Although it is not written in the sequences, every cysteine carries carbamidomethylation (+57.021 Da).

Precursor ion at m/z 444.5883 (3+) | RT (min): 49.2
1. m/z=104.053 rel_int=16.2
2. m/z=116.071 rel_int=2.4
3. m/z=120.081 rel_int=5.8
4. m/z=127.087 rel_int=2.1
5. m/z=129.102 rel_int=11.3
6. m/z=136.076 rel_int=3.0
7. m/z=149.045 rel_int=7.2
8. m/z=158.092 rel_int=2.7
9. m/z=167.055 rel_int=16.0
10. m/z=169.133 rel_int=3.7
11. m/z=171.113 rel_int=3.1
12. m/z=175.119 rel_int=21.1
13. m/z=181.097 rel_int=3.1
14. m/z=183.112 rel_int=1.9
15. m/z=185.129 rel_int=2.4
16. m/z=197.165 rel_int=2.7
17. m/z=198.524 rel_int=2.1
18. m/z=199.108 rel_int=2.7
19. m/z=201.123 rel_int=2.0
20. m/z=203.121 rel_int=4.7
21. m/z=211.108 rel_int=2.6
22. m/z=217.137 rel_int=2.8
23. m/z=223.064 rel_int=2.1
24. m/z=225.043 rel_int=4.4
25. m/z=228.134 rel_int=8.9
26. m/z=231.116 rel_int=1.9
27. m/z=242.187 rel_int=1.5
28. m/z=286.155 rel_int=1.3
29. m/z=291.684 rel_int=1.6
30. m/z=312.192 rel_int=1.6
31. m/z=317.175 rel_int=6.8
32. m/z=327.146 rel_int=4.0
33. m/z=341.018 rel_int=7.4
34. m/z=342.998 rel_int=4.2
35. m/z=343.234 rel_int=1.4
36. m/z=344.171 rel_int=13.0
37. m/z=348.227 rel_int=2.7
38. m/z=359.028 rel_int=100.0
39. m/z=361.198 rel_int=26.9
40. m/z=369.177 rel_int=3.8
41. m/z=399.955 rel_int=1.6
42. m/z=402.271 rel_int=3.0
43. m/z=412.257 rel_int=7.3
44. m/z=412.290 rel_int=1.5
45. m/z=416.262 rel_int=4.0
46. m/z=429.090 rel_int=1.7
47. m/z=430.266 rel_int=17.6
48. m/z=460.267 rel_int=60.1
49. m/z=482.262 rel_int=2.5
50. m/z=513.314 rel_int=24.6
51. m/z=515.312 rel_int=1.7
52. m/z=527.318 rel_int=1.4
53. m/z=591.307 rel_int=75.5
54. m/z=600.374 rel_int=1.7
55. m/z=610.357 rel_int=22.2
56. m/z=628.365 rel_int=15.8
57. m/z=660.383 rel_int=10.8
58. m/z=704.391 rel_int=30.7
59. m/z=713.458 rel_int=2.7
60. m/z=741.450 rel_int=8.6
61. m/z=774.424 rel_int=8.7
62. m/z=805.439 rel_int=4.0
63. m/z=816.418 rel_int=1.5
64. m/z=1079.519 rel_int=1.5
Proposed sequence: KITSPTLMVWR
Chance of being right: 99%
Mods: none
Calculated mass: 1330.7431 Da
Mass error: -0.0 ppm
Backbone bonds with an ion: 9 of 10
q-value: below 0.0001
Observed mass: 1330.743 Da
Order taken from the database: K1-I2
Labelled peaks:
* 591.307 = y4
* 460.267 = y3
* 704.391 = y5
* 361.198 = y2
* 610.357 = b6-H2O
* 175.119 = y1
* 430.266 = b4
* 104.053 = immonium M
* 628.365 = b6
* 344.171 = y2-NH3
* 741.450 = b7
* 412.257 = b4-H2O
* 203.121 = internal MV-CO
* 805.439 = y6
* 171.113 = internal PT-CO
* 181.097 = internal PT-H2O
* 402.271 = a4
* 158.092 = y1-NH3
* 199.108 = internal PT
* 713.458 = a7
* 231.116 = internal MV
* 600.374 = a6
* 312.192 = internal PTL
* 242.187 = b2
* 527.318 = b5
* 343.234 = b3
* 286.155 = internal VW

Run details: Taxonomy: Schistosoma mansoni. Recorded for this sample: material: esophageal fragment; time: adult, 45 days after mouse infection. The protease used was trypsin.